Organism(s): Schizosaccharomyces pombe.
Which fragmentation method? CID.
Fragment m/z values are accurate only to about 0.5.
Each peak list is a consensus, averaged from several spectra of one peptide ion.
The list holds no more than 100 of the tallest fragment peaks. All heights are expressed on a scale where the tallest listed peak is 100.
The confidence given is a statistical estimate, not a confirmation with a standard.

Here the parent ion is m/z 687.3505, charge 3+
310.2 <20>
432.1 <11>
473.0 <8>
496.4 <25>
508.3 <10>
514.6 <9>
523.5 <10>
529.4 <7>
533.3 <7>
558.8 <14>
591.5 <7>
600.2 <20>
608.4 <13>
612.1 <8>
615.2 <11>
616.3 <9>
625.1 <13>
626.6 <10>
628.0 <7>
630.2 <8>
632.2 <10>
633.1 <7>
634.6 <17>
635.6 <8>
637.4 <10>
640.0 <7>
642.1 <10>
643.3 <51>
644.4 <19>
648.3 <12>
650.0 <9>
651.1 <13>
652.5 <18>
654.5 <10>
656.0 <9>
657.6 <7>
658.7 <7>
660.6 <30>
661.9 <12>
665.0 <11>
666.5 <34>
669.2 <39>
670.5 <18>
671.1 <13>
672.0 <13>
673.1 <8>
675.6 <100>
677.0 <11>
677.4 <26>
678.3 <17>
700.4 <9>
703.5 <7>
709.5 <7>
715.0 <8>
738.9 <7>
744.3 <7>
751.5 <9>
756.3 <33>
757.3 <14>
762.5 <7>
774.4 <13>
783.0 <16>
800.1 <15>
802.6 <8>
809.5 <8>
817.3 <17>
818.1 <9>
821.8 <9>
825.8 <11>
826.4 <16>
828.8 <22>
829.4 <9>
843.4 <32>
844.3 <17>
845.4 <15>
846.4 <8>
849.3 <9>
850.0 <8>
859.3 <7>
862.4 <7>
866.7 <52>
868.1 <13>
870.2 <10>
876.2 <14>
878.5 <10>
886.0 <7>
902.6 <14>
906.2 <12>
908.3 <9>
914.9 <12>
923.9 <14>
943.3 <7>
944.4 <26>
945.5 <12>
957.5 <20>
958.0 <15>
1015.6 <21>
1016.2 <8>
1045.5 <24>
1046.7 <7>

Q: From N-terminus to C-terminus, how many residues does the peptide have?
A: The peptide is 20 residues long.

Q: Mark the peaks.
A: 310.2 y2, 496.4 y4, 508.3 b11++, 533.3 b5, 558.8 b12++, 608.4 y11++, 632.2 b6, 643.3 y5, 644.4 y5 isotope, 709.5 b15++, 715.0 y14++, 756.3 y6, 774.4 b8, 783.0 b16++, 826.4 b17++ or y7-NH3, 843.4 y7, 844.3 y7 isotope, 866.7 y17++, 876.2 b18++, 923.9 y18++, 944.4 y8, 945.5 y8 isotope, 957.5 b19++, 1015.6 b11, 1045.5 y9, 1046.7 y9 isotope

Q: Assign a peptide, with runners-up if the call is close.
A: VNDGFVAAAGITTSLM(ox)SVYK
Match confidence: firm
Alternative assignments: none close

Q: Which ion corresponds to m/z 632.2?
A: m/z 632.2, ion b6, the first 6 residues (VNDGFV), charge 1+.

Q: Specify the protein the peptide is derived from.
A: Peroxisomal biogenesis factor 11 (pex11, Q10333), residues 213 to 232.

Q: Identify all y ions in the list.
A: y2, y4, y5, y6, y7, y8, y9, y11, y14, y17 and y18.